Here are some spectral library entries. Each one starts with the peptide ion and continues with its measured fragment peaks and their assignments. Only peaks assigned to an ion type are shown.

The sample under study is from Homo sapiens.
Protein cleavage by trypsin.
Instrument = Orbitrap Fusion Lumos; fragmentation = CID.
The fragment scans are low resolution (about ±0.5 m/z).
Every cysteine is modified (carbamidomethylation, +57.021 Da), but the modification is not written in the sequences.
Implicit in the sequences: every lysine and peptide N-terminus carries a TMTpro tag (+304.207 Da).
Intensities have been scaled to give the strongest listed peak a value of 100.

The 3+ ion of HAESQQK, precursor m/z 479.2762
321.82:10 [b3++]
365.26:12 [b4++]
420.39:23 [b5-H2O++]
429.56:29 [b5++]
451.50:38 [y1+]
473.57:100 [precursor-H2O+++]
493.48:34 [b6++]
579.38:22 [y2+]
580.35:6 [y2+ iso1]
642.32:14 [b3+]
729.26:3 [b4+]
857.43:3 [b5+]
Conf.: 0.95

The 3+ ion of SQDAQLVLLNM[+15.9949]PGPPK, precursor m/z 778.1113
400.42:19 [y5++]
451.35:13 [y1+]
452.26:3 [y1+ iso1]
523.82:8 [b7++]
530.85:7 [y7++]
548.35:5 [y2+]
580.49:6 [b8++]
635.24:10 [b3+]
636.95:11 [b9++]
645.54:17 [y3+]
646.69:2 [y3+ iso1]
702.55:5 [y4+]
767.52:100 [b11++]
799.60:59 [y5+]
1046.57:5 [b7+]
1060.49:4 [y7+]
1272.65:4 [b9+]
1533.88:8 [b11+]
1534.82:3 [b11+ iso1]
Conf.: 0.99